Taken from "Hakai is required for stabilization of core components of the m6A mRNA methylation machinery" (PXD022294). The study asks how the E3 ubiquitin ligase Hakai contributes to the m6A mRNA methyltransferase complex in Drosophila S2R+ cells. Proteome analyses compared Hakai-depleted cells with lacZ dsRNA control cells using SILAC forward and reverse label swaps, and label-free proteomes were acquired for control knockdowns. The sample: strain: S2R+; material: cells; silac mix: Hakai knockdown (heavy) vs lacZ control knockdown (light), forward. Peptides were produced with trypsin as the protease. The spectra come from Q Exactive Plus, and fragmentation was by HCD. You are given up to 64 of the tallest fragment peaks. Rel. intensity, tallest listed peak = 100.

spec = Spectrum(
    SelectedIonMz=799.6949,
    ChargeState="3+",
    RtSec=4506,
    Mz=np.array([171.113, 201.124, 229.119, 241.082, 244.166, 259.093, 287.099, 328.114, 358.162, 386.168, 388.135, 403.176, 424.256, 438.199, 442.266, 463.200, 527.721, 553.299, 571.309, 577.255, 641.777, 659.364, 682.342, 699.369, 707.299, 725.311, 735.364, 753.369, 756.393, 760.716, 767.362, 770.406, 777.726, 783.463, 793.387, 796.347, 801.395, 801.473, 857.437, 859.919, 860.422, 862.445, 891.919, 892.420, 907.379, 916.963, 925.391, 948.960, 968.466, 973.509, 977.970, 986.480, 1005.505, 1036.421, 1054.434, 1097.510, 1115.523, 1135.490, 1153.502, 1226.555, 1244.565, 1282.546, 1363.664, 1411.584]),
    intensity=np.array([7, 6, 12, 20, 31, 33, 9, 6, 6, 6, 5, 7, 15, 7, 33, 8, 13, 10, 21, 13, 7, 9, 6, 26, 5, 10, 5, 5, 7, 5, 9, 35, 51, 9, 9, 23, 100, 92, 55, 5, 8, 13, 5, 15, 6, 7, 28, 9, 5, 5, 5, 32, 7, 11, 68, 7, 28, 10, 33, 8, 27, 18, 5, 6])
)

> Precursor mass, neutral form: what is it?
2396.063 Da. Working: subtract the proton mass 1.00728 from the m/z, then multiply by 3.

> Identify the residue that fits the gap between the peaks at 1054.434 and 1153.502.
The residue matching the gap of 99.068 is valine (V), residue mass 99.068.

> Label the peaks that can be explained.
1054.43: b10+
857.44: y8+
770.41: y7+
1153.50: b11+
259.09: int EE
442.27: y4+
986.48: y9+
244.17: y2+
1115.52: y10+
925.39: b9+
1244.57: y11+
699.37: y6+
796.35: b8+
571.31: y5+
241.08: int EE-H2O
1282.55: b12+
424.26: y4-H2O+
229.12: int EV
1036.42: b10-H2O+
725.31: b7+
553.30: y5-H2O+
1135.49: b11-H2O+
1226.56: y11-H2O+
438.20: int PPQD
171.11: a2+
1097.51: y10-H2O+
682.34: y6-NH3+
1411.58: b13+
201.12: int EV-CO
358.16: int EEV
907.38: b9-H2O+
388.14: int EEE
707.30: b7-H2O+
968.47: y9-H2O+

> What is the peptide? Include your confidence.
TPPQDDAAEEVEEESAQEPTPK (0.95)

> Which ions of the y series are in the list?
y2, y4, y5, y6, y7, y8, y9, y10 and y11.